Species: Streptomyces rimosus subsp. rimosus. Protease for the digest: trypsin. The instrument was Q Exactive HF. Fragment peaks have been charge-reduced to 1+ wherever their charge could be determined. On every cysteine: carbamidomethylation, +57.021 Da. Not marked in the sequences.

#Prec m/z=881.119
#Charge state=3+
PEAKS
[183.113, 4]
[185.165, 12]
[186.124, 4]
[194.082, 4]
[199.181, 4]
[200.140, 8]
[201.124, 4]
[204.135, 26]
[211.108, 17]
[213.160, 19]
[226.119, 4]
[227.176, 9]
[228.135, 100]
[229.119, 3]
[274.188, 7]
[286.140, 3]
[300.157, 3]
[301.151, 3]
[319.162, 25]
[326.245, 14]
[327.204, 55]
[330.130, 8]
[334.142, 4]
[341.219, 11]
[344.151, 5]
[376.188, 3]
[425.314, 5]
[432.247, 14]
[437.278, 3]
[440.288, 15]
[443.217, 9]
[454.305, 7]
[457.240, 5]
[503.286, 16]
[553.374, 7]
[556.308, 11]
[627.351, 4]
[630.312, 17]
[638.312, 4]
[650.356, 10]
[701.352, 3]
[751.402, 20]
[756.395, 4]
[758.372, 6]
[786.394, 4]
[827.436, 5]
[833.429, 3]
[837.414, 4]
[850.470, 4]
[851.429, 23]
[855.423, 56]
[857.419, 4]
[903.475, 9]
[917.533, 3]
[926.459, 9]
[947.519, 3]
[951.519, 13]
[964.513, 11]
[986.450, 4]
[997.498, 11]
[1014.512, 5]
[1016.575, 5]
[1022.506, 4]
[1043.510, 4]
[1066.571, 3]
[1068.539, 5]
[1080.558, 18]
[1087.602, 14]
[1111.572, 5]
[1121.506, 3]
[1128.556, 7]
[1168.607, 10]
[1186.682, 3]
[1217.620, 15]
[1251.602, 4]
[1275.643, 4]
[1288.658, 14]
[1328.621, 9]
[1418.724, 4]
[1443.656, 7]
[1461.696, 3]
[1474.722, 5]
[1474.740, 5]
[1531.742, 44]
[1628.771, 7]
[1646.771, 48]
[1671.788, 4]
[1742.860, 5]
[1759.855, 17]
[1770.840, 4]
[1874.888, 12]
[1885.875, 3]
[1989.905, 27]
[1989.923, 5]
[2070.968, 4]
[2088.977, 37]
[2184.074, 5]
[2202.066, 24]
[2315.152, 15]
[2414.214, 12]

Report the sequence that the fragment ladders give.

Precursor m/z = 881.119, charge = 3+, neutral mass = 2640.335 Da.

Series: y; read from: C-terminus; start: water plus a proton (19.018):
y2 204.135: +185.117 = possibly G + K
y3 319.162: +115.027 = D
y4 432.247: +113.085 = L/I
y5 503.286: +71.039 = A
y6 650.356: +147.070 = F
y7 751.402: +101.046 = T
y8 850.470: +99.068 = V
y9 951.519: +101.049 = T
y10 1080.558: +129.039 = E
y11 1217.620: +137.062 = H
y12 1288.658: +71.038 = A
y ion 1474.722: +186.064 = possibly W, or A + D, or E + G
y ion 1531.742: +57.020 = G
y ion 1646.771: +115.029 = a gap consistent with D
y ion 1759.855: +113.084 = L/I
y ion 1874.888: +115.033 = D
y ion 1989.905: +115.017 = D
y ion 2088.977: +99.072 = V
y ion 2202.066: +113.089 = L/I
y ion 2315.152: +113.086 = L/I
y ion 2414.214: +99.062 = V
From the last y ion up to MH+: 227.13 = possibly A + R, or L/I + N, or Q + V

We read the b series from the N-terminus, starting from a proton (1.007):
b2 228.135: +227.128 = possibly A + R, or L/I + N, or Q + V
b3 327.204: +99.069 = V
b4 440.288: +113.084 = L/I
b5 553.374: +113.086 = L/I

Together the steps give [gap 227.128]VLLVDDL[gap 115.029]G[gap 186.064]AHETVTFALD[gap 185.117], with each open stretch written as its mass. L stands for leucine or isoleucine, which have the same mass.

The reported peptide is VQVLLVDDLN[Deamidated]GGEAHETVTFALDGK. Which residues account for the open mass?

227.128 Da is VQ, whose residues add up to 227.127.
115.029 Da is N[Deamidated], whose residues add up to 115.027.
186.064 Da is GE, whose residues add up to 186.064.
185.117 Da is GK, whose residues add up to 185.116.
Its calculated mass is 2640.328 Da, and the precursor gives 2640.335.

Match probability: 99%
Assigned peaks: b2 228.135, b3 327.204, y16 1646.771, y15 1531.742, y20 2088.977, y19 1989.905, y2 204.135, y3 319.162, y21 2202.066, y7 751.402, int. VL 213.160, y10 1080.558, b2-NH3 211.108, y17 1759.855, y5 503.286, y11 1217.620, y22 2315.152, b4 440.288, y12 1288.658, y4 432.247, int. VLL 326.245, y9 951.519, y18 1874.888, y23 2414.214, int. VL-CO 185.165, int. QVL 341.219, y6 650.356, int. LL 227.176, int. LVDD 443.217, a2 200.140, int. VDD 330.130, y16-H2O 1628.771, b5 553.374, int. QVLL 454.305, int. VLLV 425.314, y14 1474.722, int. TV 201.124, y8 850.470, y20-H2O 2070.968, b16-NH3^2 837.414, int. LL-CO 199.181, int. TV-H2O 183.113, y19-H2O^2 986.450, y2-H2O 186.124, int. DL 229.119, y3-H2O 301.151, int. ALD 300.157, int. LN[Deamidated]G 286.140